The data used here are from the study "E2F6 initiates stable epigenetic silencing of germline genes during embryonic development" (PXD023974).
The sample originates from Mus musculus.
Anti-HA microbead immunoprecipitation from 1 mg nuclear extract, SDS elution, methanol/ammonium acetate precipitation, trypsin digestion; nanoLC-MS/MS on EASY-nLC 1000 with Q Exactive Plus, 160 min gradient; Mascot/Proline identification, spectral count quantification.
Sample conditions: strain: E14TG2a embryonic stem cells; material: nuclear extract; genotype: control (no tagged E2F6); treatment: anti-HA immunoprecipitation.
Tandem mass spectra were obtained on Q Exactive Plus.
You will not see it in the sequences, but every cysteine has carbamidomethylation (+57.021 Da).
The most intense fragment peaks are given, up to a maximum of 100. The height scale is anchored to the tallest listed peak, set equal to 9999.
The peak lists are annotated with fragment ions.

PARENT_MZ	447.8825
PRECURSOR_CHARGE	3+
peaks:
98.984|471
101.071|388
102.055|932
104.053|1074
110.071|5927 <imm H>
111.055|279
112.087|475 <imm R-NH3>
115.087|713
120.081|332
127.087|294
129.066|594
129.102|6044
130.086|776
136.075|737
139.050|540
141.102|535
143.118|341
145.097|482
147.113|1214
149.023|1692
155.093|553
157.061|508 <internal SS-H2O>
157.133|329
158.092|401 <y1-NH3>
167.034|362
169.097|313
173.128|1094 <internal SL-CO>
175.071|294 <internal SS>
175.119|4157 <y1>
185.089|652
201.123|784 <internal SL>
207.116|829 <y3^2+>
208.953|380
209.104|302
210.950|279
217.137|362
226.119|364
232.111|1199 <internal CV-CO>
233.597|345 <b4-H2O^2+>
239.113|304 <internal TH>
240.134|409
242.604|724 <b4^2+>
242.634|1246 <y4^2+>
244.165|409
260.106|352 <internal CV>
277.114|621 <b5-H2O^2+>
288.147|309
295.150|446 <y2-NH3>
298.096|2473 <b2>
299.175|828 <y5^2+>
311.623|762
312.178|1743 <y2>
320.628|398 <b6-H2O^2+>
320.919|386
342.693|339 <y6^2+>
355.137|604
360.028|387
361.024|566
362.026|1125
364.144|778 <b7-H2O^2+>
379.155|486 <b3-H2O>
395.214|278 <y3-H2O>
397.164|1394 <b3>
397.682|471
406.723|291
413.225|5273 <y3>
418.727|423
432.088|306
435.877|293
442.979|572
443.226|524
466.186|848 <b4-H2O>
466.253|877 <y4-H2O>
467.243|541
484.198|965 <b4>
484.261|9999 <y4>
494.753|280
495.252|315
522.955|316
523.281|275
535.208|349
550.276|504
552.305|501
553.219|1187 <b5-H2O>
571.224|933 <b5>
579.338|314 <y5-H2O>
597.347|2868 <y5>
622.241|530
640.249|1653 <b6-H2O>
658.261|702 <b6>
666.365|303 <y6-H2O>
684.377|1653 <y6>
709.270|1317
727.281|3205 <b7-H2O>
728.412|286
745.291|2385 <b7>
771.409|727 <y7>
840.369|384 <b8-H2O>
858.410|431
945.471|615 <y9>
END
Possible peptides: {"HCVSSSSLATHR": 0.99}
Modifications: only the fixed ones; Protein's organism: Mus musculus; Neutral mass: 1340.626 Da; Residues the ladder does not order: H1-C2